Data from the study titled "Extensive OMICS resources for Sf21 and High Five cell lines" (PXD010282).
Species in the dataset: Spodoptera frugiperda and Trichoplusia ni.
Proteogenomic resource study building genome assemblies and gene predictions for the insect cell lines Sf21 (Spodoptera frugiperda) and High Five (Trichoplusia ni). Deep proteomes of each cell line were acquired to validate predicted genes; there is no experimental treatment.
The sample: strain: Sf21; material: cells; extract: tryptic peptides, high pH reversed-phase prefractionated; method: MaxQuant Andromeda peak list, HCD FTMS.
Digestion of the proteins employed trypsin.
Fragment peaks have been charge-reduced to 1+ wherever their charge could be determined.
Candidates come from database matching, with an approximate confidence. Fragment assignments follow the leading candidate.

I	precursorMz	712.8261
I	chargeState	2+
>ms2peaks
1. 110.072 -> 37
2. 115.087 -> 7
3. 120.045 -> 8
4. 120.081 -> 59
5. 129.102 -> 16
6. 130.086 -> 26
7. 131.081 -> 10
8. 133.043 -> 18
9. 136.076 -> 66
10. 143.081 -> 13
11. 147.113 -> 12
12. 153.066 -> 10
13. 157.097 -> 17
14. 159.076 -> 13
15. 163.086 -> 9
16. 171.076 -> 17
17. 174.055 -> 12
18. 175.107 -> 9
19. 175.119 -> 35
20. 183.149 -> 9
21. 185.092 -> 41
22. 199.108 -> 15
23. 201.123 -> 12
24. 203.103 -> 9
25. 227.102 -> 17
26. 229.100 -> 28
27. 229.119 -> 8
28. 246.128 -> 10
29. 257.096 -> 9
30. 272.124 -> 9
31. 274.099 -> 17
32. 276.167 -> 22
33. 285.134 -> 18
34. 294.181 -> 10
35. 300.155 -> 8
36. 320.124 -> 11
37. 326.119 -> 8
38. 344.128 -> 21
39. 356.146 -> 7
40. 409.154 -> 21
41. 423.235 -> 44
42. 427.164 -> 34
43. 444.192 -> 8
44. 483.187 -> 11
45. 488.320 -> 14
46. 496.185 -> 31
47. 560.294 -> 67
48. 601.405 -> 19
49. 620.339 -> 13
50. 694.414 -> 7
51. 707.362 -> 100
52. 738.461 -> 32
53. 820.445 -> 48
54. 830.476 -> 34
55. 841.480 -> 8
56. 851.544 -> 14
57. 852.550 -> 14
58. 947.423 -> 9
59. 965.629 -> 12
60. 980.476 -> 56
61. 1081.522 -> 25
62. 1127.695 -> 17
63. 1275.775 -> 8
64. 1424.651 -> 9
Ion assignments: {"imm. H": 110.072, "imm. F": 120.081, "imm. C(cam)": 133.043, "y1": 175.119, "int(LS)": 201.123, "a2": 229.100, "b2": 257.096, "y2": 276.167, "int(FH)": 285.134, "b3-H2O": 326.119, "b3": 344.128, "y3": 423.235, "b4-H2O": 427.164, "y4": 560.294, "y5": 707.362, "y6": 820.445, "y7": 980.476, "y8": 1081.522, "precursor": 1424.651}
Sequence: C[+39.9949]LSTC[+57.0215]IFHFTR
Reliability: 0.75
Measured neutral mass: 1423.638 Da